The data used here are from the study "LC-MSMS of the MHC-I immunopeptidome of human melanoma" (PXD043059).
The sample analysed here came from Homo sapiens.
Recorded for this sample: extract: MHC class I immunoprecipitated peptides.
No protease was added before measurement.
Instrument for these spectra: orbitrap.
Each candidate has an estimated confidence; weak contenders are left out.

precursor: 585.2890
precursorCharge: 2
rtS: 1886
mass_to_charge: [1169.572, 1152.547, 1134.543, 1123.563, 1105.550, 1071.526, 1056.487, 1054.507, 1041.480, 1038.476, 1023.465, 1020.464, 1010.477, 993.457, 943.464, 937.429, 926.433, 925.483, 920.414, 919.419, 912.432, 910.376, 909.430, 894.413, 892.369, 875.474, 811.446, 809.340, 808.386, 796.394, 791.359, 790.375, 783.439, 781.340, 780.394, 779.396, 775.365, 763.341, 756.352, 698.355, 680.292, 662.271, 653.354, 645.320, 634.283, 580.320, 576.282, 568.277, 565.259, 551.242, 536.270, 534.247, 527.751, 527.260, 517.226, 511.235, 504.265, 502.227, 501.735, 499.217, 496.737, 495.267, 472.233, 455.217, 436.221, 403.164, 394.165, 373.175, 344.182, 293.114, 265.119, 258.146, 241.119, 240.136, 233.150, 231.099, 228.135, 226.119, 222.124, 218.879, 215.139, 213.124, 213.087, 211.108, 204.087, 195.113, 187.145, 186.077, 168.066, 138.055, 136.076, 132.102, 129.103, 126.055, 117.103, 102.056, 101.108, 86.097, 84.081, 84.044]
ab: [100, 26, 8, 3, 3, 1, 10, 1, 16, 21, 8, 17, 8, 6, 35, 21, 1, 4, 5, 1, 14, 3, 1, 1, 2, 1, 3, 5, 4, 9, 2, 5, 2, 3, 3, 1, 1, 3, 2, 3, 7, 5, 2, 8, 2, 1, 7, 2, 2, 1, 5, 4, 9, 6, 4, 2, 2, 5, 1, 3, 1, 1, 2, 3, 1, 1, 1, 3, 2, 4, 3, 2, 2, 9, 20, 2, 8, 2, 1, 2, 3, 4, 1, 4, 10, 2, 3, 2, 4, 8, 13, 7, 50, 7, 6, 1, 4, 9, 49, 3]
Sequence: KEDGSKYETI
Estimated confidence: 0.99
Bond coverage: 8 of 9
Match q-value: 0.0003
Protein: Activity-dependent neuroprotector homeobox protein (ADNP, Q9H2P0)
Position in protein: 930-939
Observed mass: 1168.563 Da
Order not fixed by the main ion series: G4-S5
Annotation: 84.04 imm(E-18), 84.08 imm(K-17), 86.10 imm(L/I), 101.11 a1, 102.06 imm(E), 132.10 y1, 136.08 imm(Y), 215.14 y2-18, 233.15 y2, 240.14 b2-18, 241.12 b2-17, 258.15 b2, 344.18 y3-18, 373.18 b3, 394.17 int(YET), 436.22 int(GSKY), 499.22 b5-18, 517.23 b5, 576.28 p-18^2, 645.32 b6, 653.35 y5, 779.40 y7-18, 780.39 a7, 790.38 b7-18, 791.36 b7-17, 808.39 b7, 894.41 y8-18, 909.43 a8, 912.43 y8, 919.42 b8-18, 937.43 b8, 1010.48 a9, 1020.46 b9-18, 1023.47 y9-18, 1038.48 b9, 1041.48 y9, 1169.57 p